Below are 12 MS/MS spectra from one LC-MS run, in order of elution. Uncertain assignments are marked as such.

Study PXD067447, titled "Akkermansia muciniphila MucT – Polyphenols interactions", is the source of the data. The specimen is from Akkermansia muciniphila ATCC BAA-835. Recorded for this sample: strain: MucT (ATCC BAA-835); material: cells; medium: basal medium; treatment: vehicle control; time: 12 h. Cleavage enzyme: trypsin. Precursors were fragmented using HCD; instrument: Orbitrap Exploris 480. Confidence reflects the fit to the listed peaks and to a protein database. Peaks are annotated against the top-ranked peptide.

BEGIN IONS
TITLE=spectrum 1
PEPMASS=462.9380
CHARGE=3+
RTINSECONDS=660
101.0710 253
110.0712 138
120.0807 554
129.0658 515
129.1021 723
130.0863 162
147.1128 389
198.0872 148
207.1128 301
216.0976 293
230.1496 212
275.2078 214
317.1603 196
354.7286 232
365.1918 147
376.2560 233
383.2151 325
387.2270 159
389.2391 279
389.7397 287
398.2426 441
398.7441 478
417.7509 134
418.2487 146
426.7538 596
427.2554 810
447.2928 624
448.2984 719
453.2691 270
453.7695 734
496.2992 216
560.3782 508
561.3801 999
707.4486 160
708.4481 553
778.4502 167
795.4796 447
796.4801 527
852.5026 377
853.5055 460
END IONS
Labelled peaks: 110.0712 (immonium H) | 365.1918 (b3) | 383.2151 (y3) | 387.2270 (y10^3+) | 496.2992 (y4)
Likeliest peptide: LNHLVADKIHAR, favoured; AGSIQKKVNATAAK, outside chance
The evidence is split between these peptides.
Probable second peptide in the scan: AGSFLATKK, 2+, precursor 461.77. Ions: 129.0658 (b2) | 147.1128 (y1) | 216.0976 (b3) | 275.2078 (y2) | 376.2560 (y3) | 447.2928 (y4) | 560.3782 (y5) | 707.4486 (y6)

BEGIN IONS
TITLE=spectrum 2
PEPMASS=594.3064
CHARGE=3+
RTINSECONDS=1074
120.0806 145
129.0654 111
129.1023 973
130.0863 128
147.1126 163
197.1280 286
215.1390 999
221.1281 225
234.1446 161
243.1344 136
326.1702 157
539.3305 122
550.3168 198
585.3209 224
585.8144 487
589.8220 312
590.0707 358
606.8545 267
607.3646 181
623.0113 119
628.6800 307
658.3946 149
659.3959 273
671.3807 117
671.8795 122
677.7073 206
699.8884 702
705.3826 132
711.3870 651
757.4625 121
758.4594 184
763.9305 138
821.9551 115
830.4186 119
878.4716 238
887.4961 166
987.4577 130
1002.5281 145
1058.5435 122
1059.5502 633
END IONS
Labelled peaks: 539.3305 (y5) | 987.4577 (b9)
Likeliest peptide: MEGIRAEEAPASPAPVR, uncertain; HYSGTRKEPDYLVSK at M+1, outside chance
The evidence is split between these peptides.

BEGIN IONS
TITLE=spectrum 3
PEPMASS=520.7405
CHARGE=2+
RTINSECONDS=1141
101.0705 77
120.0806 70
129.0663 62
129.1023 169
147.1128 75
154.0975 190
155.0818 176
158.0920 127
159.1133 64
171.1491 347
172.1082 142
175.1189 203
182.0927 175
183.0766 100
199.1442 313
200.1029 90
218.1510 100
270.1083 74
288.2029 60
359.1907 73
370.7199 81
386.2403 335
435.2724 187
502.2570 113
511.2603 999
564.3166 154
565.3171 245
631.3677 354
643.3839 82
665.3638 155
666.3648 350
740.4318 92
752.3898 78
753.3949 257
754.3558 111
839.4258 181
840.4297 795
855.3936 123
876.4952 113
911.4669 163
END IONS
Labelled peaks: 120.0806 (immonium F) | 129.1023 (y1-H2O) | 147.1128 (y1) | 158.0920 (a2) | 218.1510 (y2) | 270.1083 (b3-NH3) | 754.3558 (y6) | 855.3936 (y7)
Likeliest peptide: NATFEEMAK, probable
Probable second peptide in the scan: QASSTEFLR, 2+, precursor 519.76. Ions: 175.1189 (y1) | 200.1029 (b2) | 288.2029 (y2) | 435.2724 (y3) | 564.3166 (y4) | 665.3638 (y5) | 752.3898 (y6) | 839.4258 (y7)

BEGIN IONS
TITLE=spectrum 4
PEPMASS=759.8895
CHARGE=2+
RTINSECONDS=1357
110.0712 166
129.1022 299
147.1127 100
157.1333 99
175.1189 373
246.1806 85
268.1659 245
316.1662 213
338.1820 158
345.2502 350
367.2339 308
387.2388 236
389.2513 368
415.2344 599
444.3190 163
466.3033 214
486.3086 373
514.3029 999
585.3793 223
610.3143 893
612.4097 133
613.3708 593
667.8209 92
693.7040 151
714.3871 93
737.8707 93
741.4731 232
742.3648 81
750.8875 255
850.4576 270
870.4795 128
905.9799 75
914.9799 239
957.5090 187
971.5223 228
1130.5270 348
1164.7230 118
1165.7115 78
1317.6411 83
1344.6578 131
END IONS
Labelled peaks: 157.1333 (a2) | 175.1189 (y1) | 389.2513 (y3) | 610.3143 (y11^2+) | 714.3871 (y6-NH3) | 750.8875 (precursor-H2O^2+) | 870.4795 (y8-NH3) | 957.5090 (y9-NH3) | 1130.5270 (b11) | 1344.6578 (b13)
Likeliest peptide: ALDNMSGVARDTLR, probable

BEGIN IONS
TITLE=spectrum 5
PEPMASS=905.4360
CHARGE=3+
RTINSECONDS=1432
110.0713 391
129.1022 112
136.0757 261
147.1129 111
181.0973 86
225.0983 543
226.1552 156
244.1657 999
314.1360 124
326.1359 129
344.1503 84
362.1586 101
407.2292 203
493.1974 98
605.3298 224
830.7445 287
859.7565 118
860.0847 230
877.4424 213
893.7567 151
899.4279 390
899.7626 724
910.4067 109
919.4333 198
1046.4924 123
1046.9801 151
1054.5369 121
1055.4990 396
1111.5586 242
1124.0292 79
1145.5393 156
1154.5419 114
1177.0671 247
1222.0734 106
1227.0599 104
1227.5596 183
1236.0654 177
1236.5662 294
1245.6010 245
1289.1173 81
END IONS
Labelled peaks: 110.0713 (immonium H) | 129.1022 (y1-H2O) | 136.0757 (immonium Y) | 147.1129 (y1) | 225.0983 (b2) | 226.1552 (y2-H2O) | 244.1657 (y2) | 344.1503 (b3-H2O) | 362.1586 (b3) | 407.2292 (y3) | 493.1974 (b4) | 605.3298 (y5) | 877.4424 (y8) | 899.4279 (precursor-H2O^3+) | 899.7626 (precursor-NH3^3+) | 910.4067 (b8) | 919.4333 (b16^2+) | 1046.4924 (b19-H2O^2+) | 1046.9801 (b19-NH3^2+) | 1054.5369 (y19^2+) | 1055.4990 (b19^2+) | 1111.5586 (y20^2+) | 1145.5393 (b21-H2O^2+) | 1154.5419 (b21^2+) | 1177.0671 (y21^2+) | 1227.0599 (b22-H2O^2+) | 1227.5596 (b22-NH3^2+) | 1236.0654 (b22^2+) | 1236.5662 (b22^2+ isotope) | 1245.6010 (y22^2+) | 1289.1173 (y23^2+)
Likeliest peptide: HSHMNGFVFNGQRPLDGSQPTYPK, probable

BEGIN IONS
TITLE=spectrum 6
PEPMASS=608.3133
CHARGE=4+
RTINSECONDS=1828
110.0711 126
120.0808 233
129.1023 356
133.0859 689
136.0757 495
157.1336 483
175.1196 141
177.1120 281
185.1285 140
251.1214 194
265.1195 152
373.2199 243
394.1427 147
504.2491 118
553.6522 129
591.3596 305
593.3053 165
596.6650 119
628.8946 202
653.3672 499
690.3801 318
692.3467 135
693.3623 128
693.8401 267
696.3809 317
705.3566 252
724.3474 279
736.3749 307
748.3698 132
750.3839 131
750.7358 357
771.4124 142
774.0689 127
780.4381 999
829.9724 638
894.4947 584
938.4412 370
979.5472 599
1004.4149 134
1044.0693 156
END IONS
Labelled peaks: 110.0711 (immonium H) | 120.0808 (immonium F) | 175.1196 (y1) | 373.2199 (y3) | 693.8401 (y11^2+) | 750.3839 (y12^2+)
Likeliest peptide: NLHHISQTLTDLFHREDPTR, uncertain

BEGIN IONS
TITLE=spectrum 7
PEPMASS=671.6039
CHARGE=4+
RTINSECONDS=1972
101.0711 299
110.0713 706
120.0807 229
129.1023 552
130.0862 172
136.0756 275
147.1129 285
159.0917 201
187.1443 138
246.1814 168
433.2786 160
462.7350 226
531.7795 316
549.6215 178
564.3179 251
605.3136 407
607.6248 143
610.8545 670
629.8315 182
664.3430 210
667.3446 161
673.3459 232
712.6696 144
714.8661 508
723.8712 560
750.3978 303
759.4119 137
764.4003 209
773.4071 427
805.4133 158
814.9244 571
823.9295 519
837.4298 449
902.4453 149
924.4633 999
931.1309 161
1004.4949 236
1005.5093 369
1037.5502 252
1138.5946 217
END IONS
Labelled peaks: 101.0711 (a2) | 120.0807 (immonium F) | 129.1023 (y1-H2O) | 130.0862 (y1-NH3) | 147.1129 (y1) | 159.0917 (immonium W) | 433.2786 (y4) | 462.7350 (y8^2+) | 549.6215 (b16^3+) | 564.3179 (y5) | 629.8315 (b12^2+) | 664.3430 (b13-H2O^2+) | 667.3446 (precursor-NH3^4+) | 673.3459 (b13^2+) | 714.8661 (b14-H2O^2+) | 723.8712 (b14^2+) | 750.3978 (y6) | 764.4003 (b15-H2O^2+) | 773.4071 (b15^2+) | 814.9244 (b16-H2O^2+) | 823.9295 (b16^2+) | 837.4298 (y7) | 924.4633 (y8) | 1037.5502 (y9) | 1138.5946 (y10)
Likeliest peptide: GAQKEAAERFGISTVTISSWMKASK, probable

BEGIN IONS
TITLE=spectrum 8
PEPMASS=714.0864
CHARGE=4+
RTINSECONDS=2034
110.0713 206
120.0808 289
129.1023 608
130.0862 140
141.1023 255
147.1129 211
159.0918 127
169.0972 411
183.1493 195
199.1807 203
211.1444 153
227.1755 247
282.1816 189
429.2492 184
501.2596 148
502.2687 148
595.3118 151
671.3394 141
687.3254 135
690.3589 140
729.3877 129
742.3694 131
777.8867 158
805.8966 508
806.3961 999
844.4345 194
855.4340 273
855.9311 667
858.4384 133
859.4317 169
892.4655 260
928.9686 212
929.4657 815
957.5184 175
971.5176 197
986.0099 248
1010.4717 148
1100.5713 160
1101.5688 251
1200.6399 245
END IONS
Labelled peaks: 110.0713 (immonium H) | 120.0808 (immonium F) | 129.1023 (y1-H2O) | 130.0862 (y1-NH3) | 147.1129 (y1) | 159.0918 (immonium W) | 687.3254 (y6) | 1010.4717 (b19^2+)
Likeliest peptide: MFGRVIWNGFMHADGTGAAFHNGTMK, uncertain

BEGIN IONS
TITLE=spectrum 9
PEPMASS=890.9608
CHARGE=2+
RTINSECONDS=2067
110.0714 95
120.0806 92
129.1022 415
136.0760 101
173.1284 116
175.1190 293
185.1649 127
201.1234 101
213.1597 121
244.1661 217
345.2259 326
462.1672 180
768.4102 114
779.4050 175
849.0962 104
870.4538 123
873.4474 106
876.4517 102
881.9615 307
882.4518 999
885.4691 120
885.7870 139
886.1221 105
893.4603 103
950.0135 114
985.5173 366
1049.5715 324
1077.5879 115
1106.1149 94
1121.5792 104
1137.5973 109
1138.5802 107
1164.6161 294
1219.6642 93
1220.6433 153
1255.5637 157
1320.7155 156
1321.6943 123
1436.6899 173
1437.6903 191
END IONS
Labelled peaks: 120.0806 (immonium F) | 175.1190 (y1) | 345.2259 (y3) | 768.4102 (y6) | 881.9615 (precursor-H2O^2+) | 882.4518 (precursor-NH3^2+) | 1077.5879 (y9-NH3) | 1164.6161 (y10-NH3) | 1320.7155 (y12-NH3) | 1436.6899 (b13) | 1437.6903 (b13 isotope)
Likeliest peptide: NSNQGVSGLRFFELGR, uncertain

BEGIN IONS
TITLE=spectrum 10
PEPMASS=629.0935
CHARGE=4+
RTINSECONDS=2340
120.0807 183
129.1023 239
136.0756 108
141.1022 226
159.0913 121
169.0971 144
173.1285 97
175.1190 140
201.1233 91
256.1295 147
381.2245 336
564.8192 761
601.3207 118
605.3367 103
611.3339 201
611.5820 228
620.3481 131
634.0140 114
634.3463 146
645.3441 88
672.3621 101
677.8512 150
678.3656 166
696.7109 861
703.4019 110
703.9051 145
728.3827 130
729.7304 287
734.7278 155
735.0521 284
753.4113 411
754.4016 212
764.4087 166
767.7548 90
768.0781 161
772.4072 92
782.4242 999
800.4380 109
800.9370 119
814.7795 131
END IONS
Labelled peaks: 120.0807 (immonium F) | 136.0756 (immonium Y) | 141.1022 (a2) | 159.0913 (immonium W) | 169.0971 (b2) | 175.1190 (y1) | 256.1295 (b3) | 381.2245 (y6^2+) | 611.3339 (y22^4+) | 611.5820 (y22^4+ isotope) | 645.3441 (y11^2+) | 696.7109 (y18^3+) | 729.7304 (y19^3+) | 753.4113 (y20^3+) | 754.4016 (y13^2+) | 782.4242 (y21^3+) | 814.7795 (y22^3+)
Likeliest peptide: APSAVPLRVDFAGGWLDVPRYAR, probable

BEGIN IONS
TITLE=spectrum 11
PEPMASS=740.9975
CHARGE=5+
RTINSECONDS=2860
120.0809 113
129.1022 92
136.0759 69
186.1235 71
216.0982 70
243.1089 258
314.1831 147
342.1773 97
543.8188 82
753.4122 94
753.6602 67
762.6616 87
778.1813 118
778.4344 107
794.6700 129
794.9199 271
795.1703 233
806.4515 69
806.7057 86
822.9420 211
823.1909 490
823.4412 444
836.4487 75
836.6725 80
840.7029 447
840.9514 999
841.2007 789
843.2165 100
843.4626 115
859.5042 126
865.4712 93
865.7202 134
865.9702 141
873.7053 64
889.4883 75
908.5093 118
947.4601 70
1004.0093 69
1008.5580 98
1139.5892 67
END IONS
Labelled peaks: 120.0809 (immonium F) | 243.1089 (b3) | 314.1831 (a4) | 342.1773 (b4) | 543.8188 (y9^2+) | 859.5042 (y7) | 889.4883 (b17-H2O^2+)
Likeliest peptide: AGNVALEEVIMALRTRAGQFGDVTDNINTKEIVR, uncertain

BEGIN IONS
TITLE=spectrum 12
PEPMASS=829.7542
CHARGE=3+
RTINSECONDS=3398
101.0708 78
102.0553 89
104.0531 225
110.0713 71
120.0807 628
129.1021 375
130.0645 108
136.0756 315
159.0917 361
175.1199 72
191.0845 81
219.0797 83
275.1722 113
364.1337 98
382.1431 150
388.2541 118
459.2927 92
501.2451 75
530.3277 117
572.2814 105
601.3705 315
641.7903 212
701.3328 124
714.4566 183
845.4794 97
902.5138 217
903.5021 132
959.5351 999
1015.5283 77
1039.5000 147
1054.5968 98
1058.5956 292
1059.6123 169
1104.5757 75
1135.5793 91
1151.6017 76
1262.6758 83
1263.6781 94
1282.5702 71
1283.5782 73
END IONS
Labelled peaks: 104.0531 (immonium M) | 120.0807 (immonium F) | 129.1021 (y1-H2O) | 136.0756 (immonium Y) | 159.0917 (immonium W) | 191.0845 (a2) | 219.0797 (b2) | 275.1722 (y3) | 364.1337 (b3-H2O) | 382.1431 (b3) | 388.2541 (y4) | 459.2927 (y5) | 530.3277 (y6) | 601.3705 (y7) | 641.7903 (b11^2+) | 714.4566 (y8) | 845.4794 (y9) | 902.5138 (y10) | 959.5351 (y11) | 1058.5956 (y12) | 1262.6758 (y14) | 1263.6781 (y14 isotope) | 1282.5702 (b11) | 1283.5782 (b11 isotope)
Likeliest peptide: MSYMNNKGLWGFVGGMIAAAIGAK, secure